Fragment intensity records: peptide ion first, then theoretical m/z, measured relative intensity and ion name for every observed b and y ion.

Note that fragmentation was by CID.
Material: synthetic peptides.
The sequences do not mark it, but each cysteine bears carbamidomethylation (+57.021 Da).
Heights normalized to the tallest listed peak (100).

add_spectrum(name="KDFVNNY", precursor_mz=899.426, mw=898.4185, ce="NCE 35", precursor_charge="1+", productMz=[296.124, 391.198, 410.167, 490.266, 509.235, 604.309, 656.304, 718.352, 771.331], ab=[3, 16, 22, 96, 9, 58, 46, 100, 14], label=["y2", "b3", "y3", "b4", "y4", "b5", "y5", "b6", "y6"])

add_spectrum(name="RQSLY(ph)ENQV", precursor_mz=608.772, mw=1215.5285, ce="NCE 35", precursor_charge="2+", productMz=[243.145, 246.145, 285.167, 360.188, 372.199, 429.181, 485.283, 486.203, 489.230, 550.232, 728.313, 732.260, 857.355, 971.398, 1099.457], ab=[1, 1, 2, 2, 2, 1, 8, 10, 2, 100, 11, 3, 8, 7, 1], label=["b4²⁺", "y2", "b2", "y3", "b3", "b6²⁺", "b4", "b7²⁺", "y4", "b8²⁺", "b5", "y5", "b6", "b7", "b8"])

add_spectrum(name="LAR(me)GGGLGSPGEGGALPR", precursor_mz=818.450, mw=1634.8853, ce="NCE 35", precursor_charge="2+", productMz=[272.172, 355.245, 385.256, 392.227, 412.267, 427.230, 440.754, 456.293, 469.288, 470.746, 499.257, 513.314, 526.310, 533.786, 555.799, 562.296, 570.336, 584.309, 590.807, 626.326, 639.394, 641.331, 682.868, 696.415, 699.378, 726.389, 731.394, 756.400, 761.908, 783.447, 853.453, 880.500, 937.521, 940.485, 997.506, 1066.564, 1110.590, 1123.585, 1167.612, 1180.607, 1224.633, 1251.644, 1281.655, 1364.728, 1461.781], ab=[10, 7, 5, 1, 3, 3, 3, 3, 4, 1, 1, 5, 5, 5, 2, 3, 100, 1, 7, 6, 13, 1, 2, 10, 7, 14, 4, 12, 7, 25, 64, 4, 5, 20, 45, 75, 10, 5, 14, 4, 23, 20, 76, 52, 6], label=["y2", "b3", "y3", "b9²⁺", "b4", "y9²⁺", "b10²⁺", "y4", "b5", "y10²⁺", "y11²⁺", "y5", "b6", "b12²⁺", "y12²⁺", "b13²⁺", "y6", "y13²⁺", "b14²⁺", "b15²⁺", "b7", "y15²⁺", "b16²⁺", "b8", "y7", "y16²⁺", "b17²⁺", "y8", "y17²⁺", "b9", "y9", "b10", "b11", "y10", "y11", "b12", "y12", "b13", "y13", "b14", "y14", "b15", "y15", "b16", "b17"])

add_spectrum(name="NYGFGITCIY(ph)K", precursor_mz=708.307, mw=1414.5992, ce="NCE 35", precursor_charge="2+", productMz=[278.114, 335.135, 382.656, 390.142, 439.198, 467.709, 482.203, 503.227, 539.225, 541.243, 569.754, 651.285, 652.309, 663.257, 753.357, 764.305, 877.389, 913.387, 934.410, 1026.471, 1081.479, 1138.500, 1269.501], ab=[21, 30, 1, 20, 2, 1, 15, 10, 4, 6, 17, 42, 28, 30, 7, 92, 15, 4, 100, 9, 27, 98, 10], label=["b2", "b3", "y5²⁺", "y2", "y6²⁺", "y7²⁺", "b4", "y3", "b5", "y8²⁺", "y9²⁺", "y10²⁺", "b6", "y4", "b7", "y5", "y6", "b8", "y7", "b9", "y8", "y9", "b10"])

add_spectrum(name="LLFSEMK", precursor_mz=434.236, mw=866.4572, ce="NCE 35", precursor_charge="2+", productMz=[227.175, 278.153, 374.244, 494.228, 590.318, 641.296, 754.380], ab=[29, 3, 2, 5, 1, 100, 4], label=["b2", "y2", "b3", "y4", "b5", "y5", "y6"])

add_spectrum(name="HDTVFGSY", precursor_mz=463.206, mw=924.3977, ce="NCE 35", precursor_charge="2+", productMz=[182.081, 269.113, 326.135, 329.153, 354.141, 372.669, 453.209, 473.203, 572.271, 600.278, 657.299, 744.331], ab=[48, 15, 22, 2, 2, 15, 61, 38, 8, 36, 20, 100], label=["y1", "y2", "y3", "b6²⁺", "b3", "b7²⁺", "b4", "y4", "y5", "b5", "b6", "b7"])